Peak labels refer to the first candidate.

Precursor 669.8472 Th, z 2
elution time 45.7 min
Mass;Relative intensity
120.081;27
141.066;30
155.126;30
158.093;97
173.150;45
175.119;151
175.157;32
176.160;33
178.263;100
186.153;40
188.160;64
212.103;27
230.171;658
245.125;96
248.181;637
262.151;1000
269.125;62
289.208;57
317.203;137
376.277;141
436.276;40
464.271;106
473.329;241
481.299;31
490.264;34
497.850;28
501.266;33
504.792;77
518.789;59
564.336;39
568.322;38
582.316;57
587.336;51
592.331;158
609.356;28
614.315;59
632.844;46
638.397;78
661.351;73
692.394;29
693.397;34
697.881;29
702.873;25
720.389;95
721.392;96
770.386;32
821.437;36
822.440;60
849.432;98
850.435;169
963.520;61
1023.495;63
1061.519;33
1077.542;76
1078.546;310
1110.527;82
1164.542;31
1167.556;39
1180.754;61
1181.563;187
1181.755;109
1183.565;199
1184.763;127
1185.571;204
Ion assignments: 175.119 y1 +R; 262.151 y2 +S; 490.264 y4 +LD; 317.203 b1 +(tmt)-S; 464.271 b2 +F; 592.331 b3 +Q; 720.389 b4 +Q; 849.432 b5 +E; 1077.542 b7 +LD; 158.093 y1-NH3; 245.125 y2-NH3; 289.208 a1; 436.276 a2; 564.336 a3; 692.394 a4; 821.437 a5; 120.081 imm. F; 230.171 intact tag
Rank 1: (tmt)-SFQQELDSR
ID confidence: 99%
Not ruled out: none close
Modifications: a TMT 6/10/11-plex tag on the N-terminus | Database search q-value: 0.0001

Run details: Derived from Cricetulus griseus. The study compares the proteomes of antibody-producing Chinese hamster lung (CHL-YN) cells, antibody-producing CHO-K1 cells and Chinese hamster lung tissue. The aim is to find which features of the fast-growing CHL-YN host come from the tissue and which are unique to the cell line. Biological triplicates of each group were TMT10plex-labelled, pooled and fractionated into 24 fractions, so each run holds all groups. Recorded for this sample: tmt channels: CHO-K1-IgG cells, CHL-YN-IgG cells, lung tissue (triplicates); fraction: 24. Cleaved with trypsin. These are HCD spectra acquired on Orbitrap Fusion Lumos.